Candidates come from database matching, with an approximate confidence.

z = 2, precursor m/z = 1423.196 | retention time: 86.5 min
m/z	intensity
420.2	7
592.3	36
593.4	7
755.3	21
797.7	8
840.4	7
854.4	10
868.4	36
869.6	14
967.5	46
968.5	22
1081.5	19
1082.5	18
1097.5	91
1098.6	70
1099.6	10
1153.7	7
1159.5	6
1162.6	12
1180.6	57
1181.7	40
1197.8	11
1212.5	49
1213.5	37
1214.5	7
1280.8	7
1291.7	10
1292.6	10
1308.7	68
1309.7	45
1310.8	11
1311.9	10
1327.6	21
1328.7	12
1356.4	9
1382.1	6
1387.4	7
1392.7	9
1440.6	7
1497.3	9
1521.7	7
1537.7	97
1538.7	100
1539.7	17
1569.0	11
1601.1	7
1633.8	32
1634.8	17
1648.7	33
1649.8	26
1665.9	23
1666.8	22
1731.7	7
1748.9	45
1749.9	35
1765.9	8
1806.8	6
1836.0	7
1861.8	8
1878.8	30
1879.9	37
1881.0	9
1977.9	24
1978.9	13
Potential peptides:
- (+304.21)-DGDYIVNVQPIDDGWMYGTVQR: confident, 99%
Modifications: a TMTpro tag on the N-terminus | Chemical formula: C120[13C]7H190N30[15N]2O40S | Share of listed intensity explained: 87% | Bond coverage: 13 of 21
What each peak is:
mz,ion
420.2,b1
592.3,b3
593.4,b3 isotope
755.3,b4
840.4,a5
854.4,y7
868.4,b5
869.6,b5 isotope
967.5,b6
968.5,b6 isotope
1081.5,b7
1097.5,y9
1098.6,y9 isotope
1162.6,b8-H2O
1180.6,b8
1181.7,b8 isotope
1212.5,y10
1213.5,y10 isotope
1280.8,a9
1291.7,b9-NH3
1292.6,b9-NH3 isotope
1308.7,b9
1309.7,b9 isotope
1327.6,y11
1328.7,y11 isotope
1440.6,y12
1537.7,y13
1538.7,y13 isotope
1633.8,b12
1634.8,b12 isotope
1648.7,y14-NH3
1649.8,y14-NH3 isotope
1665.9,y14
1666.8,y14 isotope
1731.7,b13-NH3
1748.9,b13
1749.9,b13 isotope
1861.8,y16-NH3
1878.8,y16
1879.9,y16 isotope
1977.9,y17
1978.9,y17 isotope

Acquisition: The biological material was derived from Homo sapiens. Recorded for this sample: material: retina (macular punch inferior to fovea); mixed in multiplex: post-mortem interval 12 h and 18 h, 7 donors; fraction: high pH fraction 23% acetonitrile. Proteins were proteolysed with trypsin. Spectra were acquired by CID fragmentation; the instrument was Orbitrap Eclipse. Fragment tolerance: 0.5 m/z.